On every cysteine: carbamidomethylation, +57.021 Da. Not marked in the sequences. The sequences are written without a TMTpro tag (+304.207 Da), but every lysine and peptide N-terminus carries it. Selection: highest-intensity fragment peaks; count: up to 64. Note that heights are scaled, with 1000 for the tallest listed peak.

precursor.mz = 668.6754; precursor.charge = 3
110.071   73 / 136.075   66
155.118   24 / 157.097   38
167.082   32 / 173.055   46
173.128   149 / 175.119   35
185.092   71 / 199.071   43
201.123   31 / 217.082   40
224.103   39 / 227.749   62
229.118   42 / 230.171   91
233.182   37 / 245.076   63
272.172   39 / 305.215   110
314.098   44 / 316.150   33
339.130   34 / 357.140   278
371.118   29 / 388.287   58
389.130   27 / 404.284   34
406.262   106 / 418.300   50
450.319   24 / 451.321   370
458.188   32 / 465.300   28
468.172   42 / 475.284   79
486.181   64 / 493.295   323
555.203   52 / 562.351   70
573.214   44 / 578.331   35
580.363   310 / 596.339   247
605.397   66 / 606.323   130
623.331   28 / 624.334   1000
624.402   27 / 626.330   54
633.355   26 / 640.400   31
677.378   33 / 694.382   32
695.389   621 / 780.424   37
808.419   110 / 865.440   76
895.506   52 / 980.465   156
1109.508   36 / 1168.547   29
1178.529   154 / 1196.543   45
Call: TSMPSGDESIDEK
Match probability: 0.99
Chemical formula: C71[13C]14H140N16[15N]4O32S
Mass error: +1.5 ppm
Share of listed intensity explained: 81%
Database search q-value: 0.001
Neutral mass: 2003.004 Da
Interpreted peaks:
- 451.321: y1 +K
- 580.363: y2 +E
- 695.389: y3 +D
- 895.506: y5 +SI
- 406.262: b1 +T
- 493.295: b2 +S
- 624.334: b3 +M
- 808.419: b5 +PS
- 865.440: b6 +G
- 980.465: b7 +D
- 1109.508: b8 +E
- 1196.543: b9 +S
- 562.351: y2-H2O
- 677.378: y3-H2O
- 475.284: b2-H2O
- 606.323: b3-H2O
- 1178.529: b9-H2O
- 465.300: a2
- 596.339: a3
- 780.424: a5
- 1168.547: a9
- 157.097: internal-PS-CO
- 167.082: internal-PS-H2O
- 173.055: internal-GD
- 173.128: internal-SI-CO
- 185.092: internal-PS
- 199.071: internal-ES-H2O
- 201.123: internal-SI
- 217.082: internal-ES
- 229.118: internal-ID
- 245.076: internal-DE
- 316.150: internal-SID
- 357.140: internal-PSGD
- 389.130: internal-SGDE
- 486.181: internal-PSGDE
- 573.214: internal-PSGDES
- 305.215: whole tag

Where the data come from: Taxonomy: Homo sapiens. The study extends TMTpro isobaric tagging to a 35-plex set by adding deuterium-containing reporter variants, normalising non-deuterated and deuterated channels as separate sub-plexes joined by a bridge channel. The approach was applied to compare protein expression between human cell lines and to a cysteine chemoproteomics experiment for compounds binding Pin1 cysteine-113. Experimental condition: material: cells. Peptides were produced with trypsin as the protease. The peptide ions were fragmented by HCD.